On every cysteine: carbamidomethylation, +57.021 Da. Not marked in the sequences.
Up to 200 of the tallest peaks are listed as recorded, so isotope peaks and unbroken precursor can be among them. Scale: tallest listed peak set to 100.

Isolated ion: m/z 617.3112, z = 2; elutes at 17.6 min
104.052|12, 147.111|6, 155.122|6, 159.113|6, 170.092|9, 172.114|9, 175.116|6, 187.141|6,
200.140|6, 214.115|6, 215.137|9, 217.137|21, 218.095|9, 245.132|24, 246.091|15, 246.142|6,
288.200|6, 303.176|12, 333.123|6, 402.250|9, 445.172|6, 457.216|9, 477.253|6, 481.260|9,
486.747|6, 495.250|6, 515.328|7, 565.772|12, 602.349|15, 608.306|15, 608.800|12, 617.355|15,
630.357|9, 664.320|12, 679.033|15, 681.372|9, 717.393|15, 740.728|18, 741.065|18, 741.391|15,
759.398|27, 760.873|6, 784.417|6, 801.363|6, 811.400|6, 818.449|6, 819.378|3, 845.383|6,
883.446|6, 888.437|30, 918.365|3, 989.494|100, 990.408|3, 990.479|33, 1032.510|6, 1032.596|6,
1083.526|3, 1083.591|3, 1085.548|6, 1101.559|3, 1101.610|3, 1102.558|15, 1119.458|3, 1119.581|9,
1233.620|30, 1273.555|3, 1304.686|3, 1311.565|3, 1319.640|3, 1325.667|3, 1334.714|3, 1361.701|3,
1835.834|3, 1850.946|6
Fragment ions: 175.116 = y1, 288.200 = y2, 515.328 = y4, 630.357 = y5, 759.398 = y6, 888.437 = y7, 989.494 = y8, 495.250 = y8++, 1102.558 = y9, 245.132 = b2, 741.391 = y6-H2O, 1085.548 = y9-NH3, 457.216 = b4-H2O, 217.137 = a2, 608.306 = precursor-H2O++, 215.137 = int(LT), 104.052 = M immonium
Possible peptides:
* MLTEEDNIIR (high, 99%)
Elemental formula: C51H88N14O19S
Bond coverage: 8 of 9
Neutral mass: 1232.608 Da

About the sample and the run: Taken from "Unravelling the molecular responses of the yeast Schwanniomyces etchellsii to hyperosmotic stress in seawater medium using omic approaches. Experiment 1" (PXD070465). Conditions of this sample: organism: Schwanniomyces etchellsii; strain: CECT 11406; material: yeast cells. Digest: trypsin. For these measurements the instrument was TripleTOF 6600+.